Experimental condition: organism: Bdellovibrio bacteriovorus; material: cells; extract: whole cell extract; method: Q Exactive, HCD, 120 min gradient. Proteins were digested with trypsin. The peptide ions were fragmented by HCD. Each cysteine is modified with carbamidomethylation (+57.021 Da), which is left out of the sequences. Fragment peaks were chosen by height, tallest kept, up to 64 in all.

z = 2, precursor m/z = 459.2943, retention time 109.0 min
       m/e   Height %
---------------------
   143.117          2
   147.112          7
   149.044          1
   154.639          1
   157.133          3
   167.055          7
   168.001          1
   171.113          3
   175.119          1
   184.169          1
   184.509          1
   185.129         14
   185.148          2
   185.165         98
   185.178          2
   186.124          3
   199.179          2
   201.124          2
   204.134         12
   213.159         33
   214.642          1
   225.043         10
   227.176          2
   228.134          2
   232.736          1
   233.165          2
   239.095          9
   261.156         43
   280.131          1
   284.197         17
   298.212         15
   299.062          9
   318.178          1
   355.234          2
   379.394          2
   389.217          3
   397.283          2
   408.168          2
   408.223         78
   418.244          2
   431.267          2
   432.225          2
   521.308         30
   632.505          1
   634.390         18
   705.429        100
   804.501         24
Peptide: IVALIFGGK (0.99)
Modified residues: none | Molecular formula: C45H76N10O10 | Precursor error: -0.6 ppm | Matched intensity: 88% | Backbone bonds with an ion: 8 of 8 | From protein: D-alanine--D-alanine ligase (ddl, Q6MQ94) | Residues: 6-14 | Observed mass: 916.574 Da
Marked peaks: 143.117 -> int(VA-CO); 147.112 -> y1; 157.133 -> int(AL-CO); 171.113 -> int(VA); 185.129 -> int(AL); 185.165 -> a2; 186.124 -> y2-H2O; 199.179 -> int(LI-CO); 204.134 -> y2; 213.159 -> b2; 227.176 -> int(LI); 261.156 -> y3; 284.197 -> b3; 298.212 -> int(ALI); 397.283 -> b4; 408.223 -> y4; 431.267 -> int(LIFG); 521.308 -> y5; 634.390 -> y6; 705.429 -> y7; 804.501 -> y8